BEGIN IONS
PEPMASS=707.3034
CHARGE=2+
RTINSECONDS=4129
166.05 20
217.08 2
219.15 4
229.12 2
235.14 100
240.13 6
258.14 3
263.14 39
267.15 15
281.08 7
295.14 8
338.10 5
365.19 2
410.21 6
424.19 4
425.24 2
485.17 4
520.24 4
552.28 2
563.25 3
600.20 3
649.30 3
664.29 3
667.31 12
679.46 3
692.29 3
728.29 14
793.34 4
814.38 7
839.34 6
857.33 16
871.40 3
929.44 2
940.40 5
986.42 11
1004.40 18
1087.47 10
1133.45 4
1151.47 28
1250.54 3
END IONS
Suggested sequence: YVFFEKDFGDM(+15.99)
Conf.: 0.99
Next best: none close
Modified residues: oxidation on M11 | Formula: C67H88N12O20S | Theoretical neutral mass: 1412.5959 Da | Matched intensity: 84% | Backbone bonds with an ion: 10 of 10 | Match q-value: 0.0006 | Organism: Homo sapiens | Order not fixed by the main ion series: none
Fragment annotation: 166.05 y1+; 281.08 y2+; 338.10 y3+; 485.17 y4+; 600.20 y5+; 728.29 y6+; 857.33 y7+; 1004.40 y8+; 1151.47 y9+; 1250.54 y10+; 263.14 b2+; 410.21 b3+; 929.44 b7+; 217.08 y2-CH4SO+; 664.29 y6-CH4SO+; 793.34 y7-CH4SO+; 940.40 y8-CH4SO+; 1087.47 y9-CH4SO+; 1133.45 y9-H2O+; 235.14 a2+; 240.13 int(EK-H2O); 258.14 int(EK); 267.15 int(FF-CO); 295.14 int(FF); 424.19 int(FFE); 520.24 int(FEKD); 552.28 int(FFEK)

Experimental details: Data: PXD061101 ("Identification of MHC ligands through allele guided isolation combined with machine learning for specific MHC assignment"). The specimen is from Homo sapiens. The sample: strain: LP-1; material: cell line MHC class I immunopeptides; extract: sequential acetonitrile elution (mix). Peptides analyzed as is, no protease digest. Spectra were recorded on Q Exactive using HCD fragmentation.